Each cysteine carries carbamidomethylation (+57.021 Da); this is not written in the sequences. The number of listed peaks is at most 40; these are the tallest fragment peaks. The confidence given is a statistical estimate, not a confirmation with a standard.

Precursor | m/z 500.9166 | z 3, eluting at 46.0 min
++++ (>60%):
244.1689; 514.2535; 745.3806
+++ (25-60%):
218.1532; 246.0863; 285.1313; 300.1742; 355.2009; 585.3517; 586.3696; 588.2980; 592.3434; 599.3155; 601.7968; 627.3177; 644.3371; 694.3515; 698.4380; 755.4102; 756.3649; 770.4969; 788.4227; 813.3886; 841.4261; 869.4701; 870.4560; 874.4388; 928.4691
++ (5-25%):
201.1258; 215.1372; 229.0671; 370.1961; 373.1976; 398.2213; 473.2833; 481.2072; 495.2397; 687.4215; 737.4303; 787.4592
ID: NNRELEGWFHAK (90%)
Molecular formula: C67H97N21O19 | Calculated monoisotopic mass: 1499.7270 Da | Cleavages seen: 4 of 11 | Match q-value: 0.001 | Neutral mass: 1499.728 Da
Peak labels:
m/z 218.1532: y2
m/z 745.3806: y6
m/z 373.1976: y6^2
m/z 627.3177: b5
m/z 756.3649: b6
m/z 813.3886: b7
m/z 201.1258: y2-NH3
m/z 495.2397: precursor-NH3^3

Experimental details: Biological source: Oncorhynchus mykiss. Sample details: material: posterior intestinal mucosa; treatment: mock exposure (sterile tryptic soya broth); time: 3 days post exposure; extract: FASP tryptic digest. Protein cleavage by trypsin. Measurements were performed with TripleTOF 5600 as the instrument.